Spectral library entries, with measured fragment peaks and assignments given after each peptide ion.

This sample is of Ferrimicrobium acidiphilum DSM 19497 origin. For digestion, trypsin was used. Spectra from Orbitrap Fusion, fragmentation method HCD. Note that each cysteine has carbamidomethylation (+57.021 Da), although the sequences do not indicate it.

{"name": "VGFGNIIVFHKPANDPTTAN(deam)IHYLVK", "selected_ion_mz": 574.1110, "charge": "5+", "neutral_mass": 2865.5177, "peak_list": {"157.097": [212, "b2"], "177.102": [538, "internal GF-CO"], "205.098": [208, "internal GF"], "386.741": [372, "y6^2+"], "522.331": [227, "y4"], "571.294": [224, "b6-NH3"], "588.318": [288, "b6"], "629.350": [684, "y11^2+"], "641.008": 221, "641.850": 325, "642.103": 342, "659.390": [261, "y5"], "678.367": 274, "678.619": 402, "678.871": 405, "684.371": [236, "b7-NH3"], "688.367": 234, "688.622": 259, "689.697": [305, "y18^3+"], "692.622": 224, "692.875": 430, "693.126": 513, "722.721": [435, "y19^3+"], "723.054": [742, "y19^3+ isotope"], "755.900": 183, "760.415": [511, "y20^3+"], "760.750": [999, "y20^3+ isotope"], "772.475": [185, "y6"], "827.930": [507, "y15^2+"], "828.431": [660, "y15^2+ isotope"], "836.457": 170, "855.135": [462, "y23^3+"], "855.465": [982, "y23^3+ isotope"], "887.500": [306, "y7"], "892.478": 258, "958.541": [329, "y8"], "960.997": 215, "1034.041": [187, "y18^2+"], "1059.588": [391, "y9"], "1257.690": [370, "y11"]}}
Probability correct: 99%